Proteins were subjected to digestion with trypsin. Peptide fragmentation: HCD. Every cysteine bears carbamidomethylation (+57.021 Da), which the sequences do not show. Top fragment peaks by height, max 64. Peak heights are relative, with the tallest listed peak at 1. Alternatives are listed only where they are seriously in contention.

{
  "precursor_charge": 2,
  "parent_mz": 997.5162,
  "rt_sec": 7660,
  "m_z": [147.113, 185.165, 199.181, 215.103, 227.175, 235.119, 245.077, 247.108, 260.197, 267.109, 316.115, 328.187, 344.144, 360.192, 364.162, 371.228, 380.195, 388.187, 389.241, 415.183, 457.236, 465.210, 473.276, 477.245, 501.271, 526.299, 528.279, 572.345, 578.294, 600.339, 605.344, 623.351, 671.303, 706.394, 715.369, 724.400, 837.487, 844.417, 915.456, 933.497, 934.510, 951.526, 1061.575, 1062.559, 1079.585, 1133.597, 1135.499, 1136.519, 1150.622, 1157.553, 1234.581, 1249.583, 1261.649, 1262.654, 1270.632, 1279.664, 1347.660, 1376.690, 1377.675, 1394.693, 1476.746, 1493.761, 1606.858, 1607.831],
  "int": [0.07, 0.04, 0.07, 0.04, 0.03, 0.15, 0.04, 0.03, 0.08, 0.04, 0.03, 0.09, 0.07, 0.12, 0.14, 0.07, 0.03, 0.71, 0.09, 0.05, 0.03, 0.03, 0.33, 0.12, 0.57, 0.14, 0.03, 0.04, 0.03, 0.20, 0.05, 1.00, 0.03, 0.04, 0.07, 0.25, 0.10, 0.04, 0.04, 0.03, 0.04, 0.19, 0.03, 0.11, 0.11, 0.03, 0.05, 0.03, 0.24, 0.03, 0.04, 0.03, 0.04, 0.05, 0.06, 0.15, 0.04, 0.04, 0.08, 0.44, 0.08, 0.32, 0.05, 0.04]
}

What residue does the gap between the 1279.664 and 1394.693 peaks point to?
Gap of 115.029 observed, consistent with residue mass 115.027 for aspartate (D).

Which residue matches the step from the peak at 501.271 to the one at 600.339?
Subtraction gives 99.068, which matches the residue mass of valine (V) (99.068).

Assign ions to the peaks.
147.113,y(1)
199.181,int LI-CO
215.103,int VD
227.175,int LI
235.119,int PH
245.077,int DE
247.108,a(2)
260.197,y(2)
267.109,int HE
316.115,int DEA
328.187,int IVD
344.144,int VDE
360.192,a(3)
364.162,int PHE
371.228,y(3)-H2O
380.195,int HEI
388.187,b(3)
389.241,y(3)
415.183,int VDEA
465.210,int TPHE
473.276,a(4)
477.245,int PHEI
501.271,b(4)
526.299,y(4)
572.345,a(5)
600.339,b(5)
605.344,y(5)-H2O
623.351,y(5)
706.394,y(6)-H2O
715.369,b(6)
724.400,y(6)
837.487,y(7)
844.417,b(7)
951.526,y(8)
1061.575,y(9)-H2O
1062.559,y(9)-NH3
1079.585,y(9)
1133.597,y(10)-NH3
1150.622,y(10)
1157.553,b(10)
1261.649,y(11)-H2O
1262.654,y(11)-H2O M+1
1270.632,b(11)
1279.664,y(11)
1376.690,y(12)-H2O
1377.675,y(12)-NH3
1394.693,y(12)
1476.746,y(13)-NH3
1493.761,y(13)
1606.858,y(14)

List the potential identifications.
1) [-17.0265]-QYLIVDEAQNLTPHEIK, 99%